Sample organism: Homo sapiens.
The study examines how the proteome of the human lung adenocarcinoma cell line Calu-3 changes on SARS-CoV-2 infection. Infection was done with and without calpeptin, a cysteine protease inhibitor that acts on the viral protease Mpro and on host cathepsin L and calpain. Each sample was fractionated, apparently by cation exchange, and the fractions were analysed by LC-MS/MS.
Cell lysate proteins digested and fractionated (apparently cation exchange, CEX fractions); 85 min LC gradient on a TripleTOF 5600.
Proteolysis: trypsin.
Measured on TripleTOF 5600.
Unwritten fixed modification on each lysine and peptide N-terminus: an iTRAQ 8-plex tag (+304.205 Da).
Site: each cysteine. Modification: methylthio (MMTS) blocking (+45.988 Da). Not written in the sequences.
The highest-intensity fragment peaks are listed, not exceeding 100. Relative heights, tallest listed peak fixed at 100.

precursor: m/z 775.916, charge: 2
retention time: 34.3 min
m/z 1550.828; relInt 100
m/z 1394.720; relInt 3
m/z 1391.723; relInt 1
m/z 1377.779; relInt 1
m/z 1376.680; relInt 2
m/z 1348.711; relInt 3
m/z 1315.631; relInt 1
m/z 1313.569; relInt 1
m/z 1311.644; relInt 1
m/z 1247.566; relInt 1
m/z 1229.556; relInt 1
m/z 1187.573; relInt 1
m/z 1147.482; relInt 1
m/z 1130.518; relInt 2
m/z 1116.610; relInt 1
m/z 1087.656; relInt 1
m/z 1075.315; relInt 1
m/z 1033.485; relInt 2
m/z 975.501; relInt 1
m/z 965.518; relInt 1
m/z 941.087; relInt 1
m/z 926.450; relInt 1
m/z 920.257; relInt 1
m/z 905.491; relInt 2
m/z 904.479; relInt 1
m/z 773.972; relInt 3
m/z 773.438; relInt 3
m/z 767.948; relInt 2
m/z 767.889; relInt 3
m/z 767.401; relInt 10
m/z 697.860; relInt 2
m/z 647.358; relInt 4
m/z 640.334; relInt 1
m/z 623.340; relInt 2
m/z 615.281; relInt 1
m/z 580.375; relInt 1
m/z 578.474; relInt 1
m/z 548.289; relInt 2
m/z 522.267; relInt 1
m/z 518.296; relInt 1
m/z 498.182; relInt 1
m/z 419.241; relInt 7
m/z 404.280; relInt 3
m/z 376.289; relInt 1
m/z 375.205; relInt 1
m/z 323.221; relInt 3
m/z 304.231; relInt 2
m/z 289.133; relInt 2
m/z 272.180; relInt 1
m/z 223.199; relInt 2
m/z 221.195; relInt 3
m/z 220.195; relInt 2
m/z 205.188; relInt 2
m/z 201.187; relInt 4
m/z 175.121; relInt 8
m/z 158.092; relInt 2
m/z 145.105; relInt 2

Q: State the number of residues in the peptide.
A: 10 residues long.

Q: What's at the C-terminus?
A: R = arginine.

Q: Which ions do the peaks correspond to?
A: 158.092 [y(1)-NH3], 175.121 [y(1)], 289.133 [y(2)-NH3], 376.289 [a(1)], 404.280 [b(1)], 419.241 [y(3)], 548.289 [y(4)], 623.340 [b(8)^2+], 647.358 [b(3)], 767.401 [p-NH3^2+], 904.479 [y(7)], 1130.518 [y(9)-NH3], 1550.828 [p]

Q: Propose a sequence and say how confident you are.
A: {"VNEAREELMR": "secure"}

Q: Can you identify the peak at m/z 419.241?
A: Peak m/z 419.241 -> y(3): the last 3 residues (LMR), charge 1+.

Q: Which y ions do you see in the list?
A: y1, y3, y4 and y7.

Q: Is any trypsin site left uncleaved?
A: 1, after R5.

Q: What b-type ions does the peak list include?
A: b1, b3 and b8.